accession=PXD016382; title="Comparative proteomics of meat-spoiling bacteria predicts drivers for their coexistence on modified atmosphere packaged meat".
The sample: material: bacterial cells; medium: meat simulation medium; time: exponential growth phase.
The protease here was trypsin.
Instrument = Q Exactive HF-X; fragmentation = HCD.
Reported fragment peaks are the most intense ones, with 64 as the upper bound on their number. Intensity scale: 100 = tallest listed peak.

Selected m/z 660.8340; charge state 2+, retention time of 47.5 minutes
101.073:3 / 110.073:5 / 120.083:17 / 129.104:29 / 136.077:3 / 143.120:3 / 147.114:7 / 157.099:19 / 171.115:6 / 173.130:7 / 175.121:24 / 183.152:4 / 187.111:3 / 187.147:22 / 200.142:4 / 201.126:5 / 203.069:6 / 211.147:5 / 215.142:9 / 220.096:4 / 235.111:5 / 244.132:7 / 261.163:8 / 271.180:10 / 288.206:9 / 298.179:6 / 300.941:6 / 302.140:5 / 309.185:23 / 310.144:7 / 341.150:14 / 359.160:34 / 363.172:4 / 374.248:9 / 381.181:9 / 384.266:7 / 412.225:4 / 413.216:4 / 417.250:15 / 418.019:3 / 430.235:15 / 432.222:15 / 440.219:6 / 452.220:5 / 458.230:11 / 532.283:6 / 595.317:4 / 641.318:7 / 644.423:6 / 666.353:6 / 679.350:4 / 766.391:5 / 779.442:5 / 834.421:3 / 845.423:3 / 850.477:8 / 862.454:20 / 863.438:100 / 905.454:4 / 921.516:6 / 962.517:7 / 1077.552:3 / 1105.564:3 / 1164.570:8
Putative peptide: GVSDVPSFN(deam)EIR (99%)
Modified residues: deamidation on N9
Elemental formula: C57H89N15O21
Calculated monoisotopic mass: 1319.6357 Da
Matched intensity: 57%
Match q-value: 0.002
Observed mass: 1319.653 Da
Peak identities: 863.438 [y7]; 359.160 [b4]; 129.104 [a2]; 175.121 [y1]; 157.099 [b2]; 120.083 [imm(F)]; 417.250 [y3]; 430.235 [a5]; 432.222 [y7 2+]; 341.150 [b4-H2O]; 458.230 [b5]; 271.180 [y2-NH3]; 288.206 [y2]; 1164.570 [y10]; 244.132 [b3]; 440.219 [b5-H2O]; 532.283 [y4]; 203.069 [int. SD]; 235.111 [int. SF]; 302.140 [int. VSD]; 679.350 [y5]; 187.111 [int. VS]; 845.423 [y7-H2O]